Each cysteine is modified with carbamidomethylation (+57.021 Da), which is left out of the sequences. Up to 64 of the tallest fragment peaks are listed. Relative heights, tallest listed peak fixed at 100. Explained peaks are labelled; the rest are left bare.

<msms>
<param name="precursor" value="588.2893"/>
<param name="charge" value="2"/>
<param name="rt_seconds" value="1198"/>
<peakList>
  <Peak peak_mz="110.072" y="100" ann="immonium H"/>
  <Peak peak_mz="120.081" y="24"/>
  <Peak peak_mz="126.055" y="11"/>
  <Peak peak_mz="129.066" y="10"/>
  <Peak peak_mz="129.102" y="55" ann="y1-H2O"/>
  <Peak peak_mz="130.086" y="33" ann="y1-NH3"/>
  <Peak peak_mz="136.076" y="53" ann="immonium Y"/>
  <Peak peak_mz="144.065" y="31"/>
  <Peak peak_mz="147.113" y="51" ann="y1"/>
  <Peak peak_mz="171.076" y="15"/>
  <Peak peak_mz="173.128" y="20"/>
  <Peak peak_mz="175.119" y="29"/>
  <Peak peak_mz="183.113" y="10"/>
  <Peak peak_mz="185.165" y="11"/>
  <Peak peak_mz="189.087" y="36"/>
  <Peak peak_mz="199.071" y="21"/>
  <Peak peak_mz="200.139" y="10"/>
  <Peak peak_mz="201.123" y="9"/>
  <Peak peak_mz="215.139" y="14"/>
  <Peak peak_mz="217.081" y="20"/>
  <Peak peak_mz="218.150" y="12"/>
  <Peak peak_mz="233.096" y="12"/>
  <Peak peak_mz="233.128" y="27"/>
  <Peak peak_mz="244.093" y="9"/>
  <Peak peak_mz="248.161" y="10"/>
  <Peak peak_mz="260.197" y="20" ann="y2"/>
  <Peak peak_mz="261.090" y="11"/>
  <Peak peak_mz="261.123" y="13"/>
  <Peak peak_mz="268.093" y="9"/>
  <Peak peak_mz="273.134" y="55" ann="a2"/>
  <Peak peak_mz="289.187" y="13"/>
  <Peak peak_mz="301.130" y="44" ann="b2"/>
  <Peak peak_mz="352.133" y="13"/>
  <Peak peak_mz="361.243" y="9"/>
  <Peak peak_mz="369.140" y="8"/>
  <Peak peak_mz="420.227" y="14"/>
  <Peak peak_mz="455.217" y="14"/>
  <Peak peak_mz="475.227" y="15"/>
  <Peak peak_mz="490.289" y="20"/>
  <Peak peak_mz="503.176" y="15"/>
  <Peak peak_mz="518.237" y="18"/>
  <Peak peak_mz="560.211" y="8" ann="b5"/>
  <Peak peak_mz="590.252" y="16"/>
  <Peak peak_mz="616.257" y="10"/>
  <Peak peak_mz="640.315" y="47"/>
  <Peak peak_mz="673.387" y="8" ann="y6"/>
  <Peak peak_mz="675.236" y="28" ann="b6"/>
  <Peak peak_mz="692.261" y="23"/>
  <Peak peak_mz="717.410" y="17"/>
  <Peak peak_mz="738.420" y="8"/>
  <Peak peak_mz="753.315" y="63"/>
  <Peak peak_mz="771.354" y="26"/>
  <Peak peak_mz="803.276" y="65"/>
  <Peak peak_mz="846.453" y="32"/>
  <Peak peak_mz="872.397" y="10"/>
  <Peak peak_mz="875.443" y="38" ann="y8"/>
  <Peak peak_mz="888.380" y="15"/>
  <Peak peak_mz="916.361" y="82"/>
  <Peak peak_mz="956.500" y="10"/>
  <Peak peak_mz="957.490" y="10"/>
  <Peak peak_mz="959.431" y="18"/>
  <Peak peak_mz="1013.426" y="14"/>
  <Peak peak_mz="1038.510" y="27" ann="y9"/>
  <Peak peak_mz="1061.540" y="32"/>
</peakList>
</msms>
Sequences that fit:
  HYSDGDQIIK (confident, 99%)
Modified residues: none
Theoretical neutral mass: 1174.5619 Da
Precursor error: +1.9 ppm
Share of listed intensity explained: 34%
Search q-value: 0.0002
From protein: cAMP-dependent protein kinase type II regulatory subunit (409390, A0A7M7TEX3)
Position in protein: 268-277
Protein's organism: Apis mellifera

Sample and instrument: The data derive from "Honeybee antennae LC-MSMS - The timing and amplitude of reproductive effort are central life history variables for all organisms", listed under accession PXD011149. Organism: Apis mellifera. The peptides result from digestion with trypsin. Run on Q Exactive.